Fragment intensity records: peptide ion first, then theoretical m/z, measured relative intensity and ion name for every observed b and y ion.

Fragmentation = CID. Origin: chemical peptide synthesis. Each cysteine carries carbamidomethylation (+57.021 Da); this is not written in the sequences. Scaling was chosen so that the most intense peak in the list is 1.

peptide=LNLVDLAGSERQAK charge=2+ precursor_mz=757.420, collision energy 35
218.15; 0.011 (y2)
228.13; 0.170 (b2)
341.22; 0.282 (b3)
346.21; 0.026 (y3)
388.21; 0.013 (y7^2)
423.73; 0.047 (y8^2)
440.29; 0.078 (b4)
480.27; 0.121 (y9^2)
502.31; 0.278 (y4)
537.78; 0.111 (y10^2)
555.31; 0.184 (b5)
584.82; 0.018 (b11^2)
587.31; 0.219 (y11^2)
631.35; 0.103 (y5)
643.86; 0.442 (y12^2)
668.40; 0.086 (b6)
684.37; 0.065 (b13^2)
700.88; 0.233 (y13^2)
718.38; 0.261 (y6)
739.43; 0.321 (b7)
775.41; 1.000 (y7)
796.46; 0.029 (b8)
846.44; 0.817 (y8)
883.49; 0.020 (b9)
959.53; 0.851 (y9)
1012.53; 0.044 (b10)
1074.55; 0.868 (y10)
1168.63; 0.109 (b11)
1173.62; 0.256 (y11)
1286.71; 0.063 (y12)
1296.69; 0.088 (b12)
1367.73; 0.215 (b13)
1400.75; 0.002 (y13)

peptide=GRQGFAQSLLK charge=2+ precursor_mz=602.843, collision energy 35
214.13; 0.064 (b2)
260.20; 0.251 (y2)
294.69; 0.002 (y5^2)
309.16; 0.001 (b6^2)
330.21; 0.004 (y6^2)
342.19; 0.060 (b3)
373.19; 0.087 (b7^2)
373.28; 0.087 (y3)
399.21; 0.093 (b4)
403.74; 0.012 (y7^2)
416.71; 0.100 (b8^2)
432.25; 0.002 (y8^2)
460.31; 0.205 (y4)
473.25; 0.108 (b9^2)
496.28; 0.016 (y9^2)
529.79; 0.086 (b10^2)
546.28; 0.099 (b5)
574.33; 0.021 (y10^2)
588.37; 0.080 (y5)
617.32; 0.135 (b6)
659.41; 0.108 (y6)
745.37; 0.298 (b7)
806.48; 0.043 (y7)
832.41; 0.278 (b8)
863.50; 0.104 (y8)
945.49; 0.927 (b9)
991.56; 0.106 (y9)
1058.57; 1.000 (b10)

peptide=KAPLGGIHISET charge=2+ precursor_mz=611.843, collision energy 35
200.14; 0.066 (b2)
249.11; 0.019 (y2)
262.66; 0.001 (b6^2)
297.19; 0.003 (b3)
319.21; 0.010 (b7^2)
336.14; 0.048 (y3)
350.19; 0.001 (y6^2)
378.70; 0.003 (y7^2)
407.21; 0.001 (y8^2)
410.28; 0.051 (b4)
444.28; 0.254 (b9^2)
449.22; 0.051 (y4)
463.75; 0.005 (y9^2)
467.30; 0.035 (b5)
487.79; 0.152 (b10^2)
512.28; 0.448 (y10^2)
524.32; 0.020 (b6)
547.80; 0.094 (y11^2)
552.31; 1.000 (b11^2)
586.28; 0.159 (y5)
637.40; 0.170 (b7)
699.37; 0.021 (y6)
756.39; 0.060 (y7)
774.46; 0.273 (b8)
813.41; 0.202 (y8)
887.55; 0.475 (b9)
926.49; 0.049 (y9)
974.58; 0.099 (b10)
1023.55; 0.609 (y10)
1094.58; 0.190 (y11)
1103.62; 0.010 (b11)

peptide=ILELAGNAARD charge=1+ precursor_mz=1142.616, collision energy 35
356.22; 0.024 (b3)
361.18; 0.011 (y3)
432.22; 0.039 (y4)
469.30; 0.015 (b4)
540.34; 0.028 (b5)
546.26; 0.029 (y5)
597.36; 0.012 (b6)
603.28; 0.050 (y6)
674.32; 0.057 (y7)
711.40; 0.020 (b7)
782.44; 0.080 (b8)
787.41; 0.858 (y8)
853.48; 0.040 (b9)
916.45; 0.063 (y9)
1009.58; 1.000 (b10)
1029.53; 0.053 (y10)

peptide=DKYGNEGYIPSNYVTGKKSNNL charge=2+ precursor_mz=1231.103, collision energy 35
360.19; 0.001 (y3)
407.19; 0.006 (b3)
447.22; 0.005 (y4)
464.21; 0.007 (b4)
575.31; 0.064 (y5)
578.26; 0.016 (b5)
619.33; 0.002 (y11^2)
703.41; 0.023 (y6)
707.30; 0.046 (b6)
711.37; 0.007 (y13^2)
751.33; 0.003 (b13^2)
760.43; 0.066 (y7)
764.32; 0.019 (b7)
800.87; 0.004 (b14^2)
849.45; 0.006 (y15^2)
851.39; 0.013 (b15^2)
861.48; 0.111 (y8)
877.96; 0.021 (y16^2)
927.38; 0.069 (b8)
942.48; 0.010 (y17^2)
960.55; 0.064 (y9)
999.50; 0.030 (y18^2)
1008.00; 0.066 (b18^2)
1028.01; 0.076 (y19^2)
1040.47; 0.370 (b9)
1051.51; 0.028 (b19^2)
1108.53; 0.081 (b20^2)
1109.54; 0.130 (y20^2)
1123.61; 0.051 (y10)
1137.52; 0.010 (b10)
1165.56; 0.188 (b21^2)
1173.59; 0.574 (y21^2)
1224.55; 0.001 (b11)
1237.65; 0.010 (y11)
1324.69; 0.025 (y12)
1338.60; 0.023 (b12)
1421.74; 1.000 (y13)
1501.66; 0.031 (b13)
1534.82; 0.152 (y14)
1600.73; 0.063 (b14)
1697.89; 0.025 (y15)
1701.78; 0.034 (b15)
1754.91; 0.098 (y16)
1758.80; 0.012 (b16)
1883.95; 0.023 (y17)
1886.89; 0.058 (b17)
1997.99; 0.008 (y18)

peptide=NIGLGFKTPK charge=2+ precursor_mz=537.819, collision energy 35
228.13; 0.234 (b2)
244.17; 0.089 (y2)
285.16; 0.186 (b3)
339.20; 0.016 (y6^2)
345.21; 0.121 (y3)
365.72; 0.001 (b7^2)
395.74; 0.020 (y7^2)
398.24; 0.046 (b4)
416.24; 0.006 (b8^2)
424.26; 0.450 (y8^2)
455.26; 0.037 (b5)
464.77; 0.005 (b9^2)
473.31; 0.043 (y4)
480.80; 0.191 (y9^2)
602.33; 0.050 (b6)
620.38; 0.067 (y5)
677.40; 0.490 (y6)
730.42; 0.064 (b7)
790.48; 0.121 (y7)
831.47; 0.142 (b8)
847.50; 1.000 (y8)
928.53; 0.011 (b9)
960.59; 0.004 (y9)

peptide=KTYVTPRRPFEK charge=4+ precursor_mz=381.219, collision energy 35
115.58; 0.001 (b2^2)
147.11; 0.019 (y1)
197.11; 0.001 (b3^2)
212.12; 0.002 (y3^2)
226.13; 0.001 (y5^3)
230.15; 0.001 (b2)
260.64; 0.008 (y4^2)
276.16; 0.002 (y2)
278.16; 0.001 (y6^3)
297.17; 0.001 (b5^2)
310.52; 0.008 (y7^3)
334.87; 0.005 (b8^3)
338.69; 0.007 (y5^2)
344.20; 0.005 (y8^3)
345.69; 0.002 (b6^2)
377.22; 0.001 (y9^3)
393.21; 0.003 (b3)
416.74; 0.008 (y6^2)
423.22; 0.001 (y3)
423.75; 0.001 (b7^2)
431.58; 0.360 (y10^3)
465.27; 1.000 (y7^2)
492.28; 0.012 (b4)
501.80; 0.034 (b8^2)
515.79; 0.084 (y8^2)
520.28; 0.007 (y4)
550.32; 0.001 (b9^2)
565.33; 0.313 (y9^2)
593.33; 0.002 (b5)
646.86; 0.042 (y10^2)
676.38; 0.001 (y5)
832.48; 0.001 (y6)
846.48; 0.001 (b7)

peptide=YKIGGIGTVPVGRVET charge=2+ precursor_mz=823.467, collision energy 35
249.11; 0.001 (y2)
292.17; 0.082 (b2)
348.18; 0.001 (y3)
405.25; 0.100 (b3)
445.26; 0.006 (b9^2)
462.27; 0.024 (b4)
479.27; 0.023 (y9^2)
504.28; 0.025 (y4)
519.29; 0.042 (b5)
543.32; 0.006 (b11^2)
561.30; 0.117 (y5)
564.32; 0.004 (y11^2)
621.35; 0.005 (y13^2)
632.38; 0.230 (b6)
649.88; 0.065 (b13^2)
660.37; 0.026 (y6)
677.89; 0.020 (y14^2)
689.40; 0.055 (b7)
699.42; 0.116 (b14^2)
741.94; 0.078 (y15^2)
757.42; 1.000 (y7)
763.94; 0.441 (b15^2)
790.45; 0.052 (b8)
856.49; 0.148 (y8)
889.51; 0.408 (b9)
957.54; 0.110 (y9)
986.57; 0.011 (b10)
1014.56; 0.626 (y10)
1085.64; 0.059 (b11)
1127.64; 0.087 (y11)
1142.66; 0.012 (b12)
1184.66; 0.105 (y12)
1241.68; 0.373 (y13)
1298.76; 0.009 (b13)
1354.77; 0.279 (y14)
1397.83; 0.004 (b14)
1482.86; 0.001 (y15)
1526.87; 0.001 (b15)

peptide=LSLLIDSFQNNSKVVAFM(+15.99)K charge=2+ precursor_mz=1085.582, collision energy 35
314.21; 0.061 (b3)
427.29; 0.346 (b4)
441.22; 0.209 (y3)
512.25; 1.000 (y4)
520.28; 0.071 (y9^2)
540.38; 0.246 (b5)
577.31; 0.091 (y10^2)
611.32; 0.480 (y5)
641.33; 0.075 (y11^2)
655.40; 0.292 (b6)
710.39; 0.339 (y6)
714.87; 0.190 (y12^2)
742.43; 0.132 (b7)
758.38; 0.440 (y13^2)
780.43; 0.046 (b14^2)
838.49; 0.245 (y7)
865.48; 0.084 (b16^2)
872.44; 0.173 (y15^2)
889.50; 0.110 (b8)
925.52; 0.329 (y8)
928.98; 0.168 (y16^2)
939.01; 0.119 (b17^2)
1012.53; 0.242 (b18^2)
1017.56; 0.273 (b9)
1039.56; 0.224 (y9)
1131.60; 0.100 (b10)
1153.60; 0.301 (y10)
1245.65; 0.172 (b11)
1281.66; 0.385 (y11)
1332.68; 0.057 (b12)
1428.73; 0.170 (y12)
1460.77; 0.142 (b13)
1515.76; 0.431 (y13)
1559.84; 0.325 (b14)
1630.79; 0.280 (y14)
1658.91; 0.552 (b15)
1729.95; 0.181 (b16)
1743.87; 0.074 (y15)
1877.02; 0.089 (b17)

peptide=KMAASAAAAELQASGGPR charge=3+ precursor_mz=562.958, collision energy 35
166.09; 0.004 (b3^2)
175.12; 0.052 (y1)
193.61; 0.011 (y4^2)
237.13; 0.015 (y5^2)
245.13; 0.037 (b5^2)
272.17; 0.235 (y2)
316.17; 0.031 (b7^2)
329.19; 0.452 (y3)
331.18; 0.072 (b3)
336.67; 0.060 (y7^2)
351.68; 0.041 (b8^2)
386.21; 1.000 (y4)
387.20; 0.298 (b9^2)
393.22; 0.180 (y8^2)
402.22; 0.079 (b4)
451.72; 0.400 (b10^2)
473.25; 0.865 (y5)
489.25; 0.129 (b5)
493.26; 0.105 (y10^2)
508.27; 0.451 (b11^2)
528.78; 0.156 (y11^2)
544.28; 0.994 (y6)
564.29; 0.003 (y12^2)
572.29; 0.273 (b12^2)
607.81; 0.899 (b13^2)
631.32; 0.092 (b7)
643.33; 0.175 (y14^2)
651.33; 0.771 (b14^2)
672.34; 0.744 (y7)
678.85; 0.057 (y15^2)
679.84; 0.429 (b15^2)
702.36; 0.180 (b8)
708.35; 0.191 (b16^2)
714.37; 0.080 (y16^2)
756.88; 0.169 (b17^2)
773.40; 0.166 (b9)
779.89; 0.124 (y17^2)
785.43; 0.176 (y8)
902.44; 0.284 (b10)
914.47; 0.111 (y9)
985.51; 0.019 (y10)
1015.52; 0.063 (b11)
1056.54; 0.007 (y11)
1143.58; 0.004 (b12)
1285.65; 0.002 (y14)